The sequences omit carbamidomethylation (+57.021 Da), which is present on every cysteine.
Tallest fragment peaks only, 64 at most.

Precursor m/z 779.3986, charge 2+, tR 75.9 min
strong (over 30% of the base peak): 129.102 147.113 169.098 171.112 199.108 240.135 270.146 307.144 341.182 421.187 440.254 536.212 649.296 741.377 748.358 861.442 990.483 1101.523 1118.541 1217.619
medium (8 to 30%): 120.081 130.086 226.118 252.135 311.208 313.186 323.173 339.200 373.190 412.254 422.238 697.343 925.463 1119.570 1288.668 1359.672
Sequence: TPAAVQELVLDNCK, probability 0.99
Modifications: only the fixed ones | Elemental formula: C66H112N18O23S | Calculated monoisotopic mass: 1556.7868 Da | Mass error: -2.7 ppm | Share of listed intensity explained: 86% | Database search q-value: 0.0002 | Stretches of unproven order: T1-P2
Ions assigned: 129.102 (y(1)-H2O) | 130.086 (y(1)-NH3) | 147.113 (y(1)) | 169.098 (PA internal) | 171.112 (a(2)) | 199.108 (b(2)) | 240.135 (PAA internal) | 252.135 (b(3)-H2O) | 270.146 (b(3)) | 307.144 (y(2)) | 313.186 (a(4)) | 323.173 (b(4)-H2O) | 339.200 (PAAV internal) | 341.182 (b(4)) | 412.254 (a(5)) | 421.187 (y(3)) | 422.238 (b(5)-H2O) | 440.254 (b(5)) | 536.212 (y(4)) | 649.296 (y(5)) | 697.343 (b(7)) | 748.358 (y(6)) | 861.442 (y(7)) | 990.483 (y(8)) | 1101.523 (y(9)-NH3) | 1118.541 (y(9)) | 1217.619 (y(10)) | 1288.668 (y(11)) | 1359.672 (y(12))

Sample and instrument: In terms of species, the sample is from Rattus norvegicus. The sample: material: neonatal cardiomyocyte and sympathetic neuron co-culture cells; treatment: co-culture with sympathetic stellate neurons. enzyme=trypsin. The peptides were measured on Q Exactive.